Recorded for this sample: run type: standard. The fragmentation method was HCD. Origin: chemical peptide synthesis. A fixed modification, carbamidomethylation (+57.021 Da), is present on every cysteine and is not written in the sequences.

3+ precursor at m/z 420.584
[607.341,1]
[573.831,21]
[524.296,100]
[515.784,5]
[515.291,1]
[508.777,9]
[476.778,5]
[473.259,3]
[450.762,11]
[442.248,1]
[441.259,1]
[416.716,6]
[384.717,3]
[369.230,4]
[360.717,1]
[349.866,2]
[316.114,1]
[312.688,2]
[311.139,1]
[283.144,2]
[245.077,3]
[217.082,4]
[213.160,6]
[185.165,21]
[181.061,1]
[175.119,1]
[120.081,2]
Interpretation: LVFYLHRVGR
Probability correct: 99%
PTMs: none | Molecular formula: C60H94N18O12 | Bonds covered: 6 of 9 | Precursor neutral mass: 1258.730 Da | Order not shown by the fragments: H6-G9
Peak labels:
- imm F, 120.08
- y1, 175.12
- a2, 185.17
- b2, 213.16
- int. FY-CO, 283.14
- int. FY, 311.14
- y5++, 312.69
- y8+++, 349.87
- y6-NH3++, 360.72
- y6++, 369.23
- y7-NH3++, 442.25
- y7++, 450.76
- y8-NH3++, 515.78
- y8++, 524.30
- y9++, 573.83
- y5-NH3, 607.34